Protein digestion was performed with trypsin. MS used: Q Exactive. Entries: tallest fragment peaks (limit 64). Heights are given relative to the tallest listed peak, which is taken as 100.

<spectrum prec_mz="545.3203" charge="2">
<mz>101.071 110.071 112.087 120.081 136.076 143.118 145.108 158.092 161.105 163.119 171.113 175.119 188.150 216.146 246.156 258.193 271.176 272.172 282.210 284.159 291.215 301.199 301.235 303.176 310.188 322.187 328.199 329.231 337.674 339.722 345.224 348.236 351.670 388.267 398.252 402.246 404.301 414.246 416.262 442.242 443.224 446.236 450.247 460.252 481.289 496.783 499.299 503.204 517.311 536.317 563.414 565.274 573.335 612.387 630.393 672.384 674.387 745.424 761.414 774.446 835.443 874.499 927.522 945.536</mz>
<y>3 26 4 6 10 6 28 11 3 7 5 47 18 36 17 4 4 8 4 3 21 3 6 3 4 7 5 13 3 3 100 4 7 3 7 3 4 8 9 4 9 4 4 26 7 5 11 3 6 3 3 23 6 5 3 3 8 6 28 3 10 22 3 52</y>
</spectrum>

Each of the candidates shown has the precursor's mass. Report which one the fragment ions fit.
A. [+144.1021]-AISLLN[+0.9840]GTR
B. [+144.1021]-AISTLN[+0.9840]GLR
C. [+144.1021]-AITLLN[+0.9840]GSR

B ([+144.1021]-AISTLN[+0.9840]GLR). b and y ions with a match: 7 for A, 13 for B and 5 for C.

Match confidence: secure, 99%
Peaks accounted for:
immonium R-NH3	112.087
internal GL-CO	143.118
intact tag	145.108
y1-NH3+	158.092
internal GL	171.113
y1+	175.119
a1+	188.150
b1+	216.146
y2-NH3+	271.176
a2+	301.235
y3-NH3+	328.199
b2+	329.231
y3+	345.224
a3+	388.267
b3-H2O+	398.252
b3+	416.262
y4-H2O+	442.242
y4-NH3+	443.224
y4+	460.252
b4-H2O+	499.299
b4+	517.311
prec-H2O++	536.317
y5+	573.335
b5-H2O+	612.387
b5+	630.393
y6+	674.387
b6+	745.424
y7+	761.414
y8+	874.499